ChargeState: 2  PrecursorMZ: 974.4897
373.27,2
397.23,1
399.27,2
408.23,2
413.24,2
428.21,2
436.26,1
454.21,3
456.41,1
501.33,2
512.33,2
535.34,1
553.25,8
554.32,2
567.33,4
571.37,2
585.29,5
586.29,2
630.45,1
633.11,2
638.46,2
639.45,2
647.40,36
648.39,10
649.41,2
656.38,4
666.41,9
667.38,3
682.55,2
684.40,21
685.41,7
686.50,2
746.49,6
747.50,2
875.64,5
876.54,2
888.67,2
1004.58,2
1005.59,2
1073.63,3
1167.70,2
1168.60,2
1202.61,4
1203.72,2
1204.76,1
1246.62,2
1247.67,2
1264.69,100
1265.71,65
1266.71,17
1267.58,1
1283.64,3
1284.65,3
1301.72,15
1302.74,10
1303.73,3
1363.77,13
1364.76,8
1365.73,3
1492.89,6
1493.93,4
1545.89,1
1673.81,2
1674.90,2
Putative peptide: GDLGLEVPYEEVPFQQK (prob. 99%)
Molecular formula: C89H134N20O29; Monoisotopic mass: 1946.9626 Da; Precursor mass error: +1.2 ppm; Cleavages seen: 7 of 16; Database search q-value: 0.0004; Protein match: Pyruvate kinase (pyk, Q601E7); Protein positions: 255-271; Species: Mesomycoplasma hyopneumoniae; Observed mass: 1946.965 Da; Order not shown by the fragments: G1-L5, P8-Y9, P13-K17
Peaks accounted for: 1264.69 [y10], 1265.71 [y10 M+1], 647.40 [y5], 684.40 [b7], 1301.72 [b12], 1363.77 [y11], 648.39 [y5 M+1], 1302.74 [b12 M+1], 666.41 [b7-18], 1364.76 [y11 M+1], 685.41 [b7 M+1], 746.49 [y6], 1492.89 [y12], 585.29 [b6], 875.64 [y7], 1202.61 [b11], 1493.93 [y12 M+1], 567.33 [b6-18], 656.38 [a7], 1073.63 [b10], 1283.64 [b12-18], 1284.65 [b12-18 M+1], 1004.58 [y8], 633.11 [y10^2+], 876.54 [y7 M+1], 747.50 [y6 M+1], 1005.59 [y8 M+1], 586.29 [b6 M+1], 1203.72 [b11 M+1]

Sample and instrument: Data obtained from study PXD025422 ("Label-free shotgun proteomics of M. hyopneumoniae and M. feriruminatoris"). Species listed for the study: Mesomycoplasma hyopneumoniae 232 and Mycoplasma feriruminatoris. Experimental condition: strain: 232; material: cells; medium: Hayflick medium without glucose with 0.5% sodium pyruvate; time: 48 h growth. The digestion used trypsin. The fragmentation method was CID, and the measurements were made on LTQ Orbitrap Velos. Fragment tolerance: 0.5 m/z.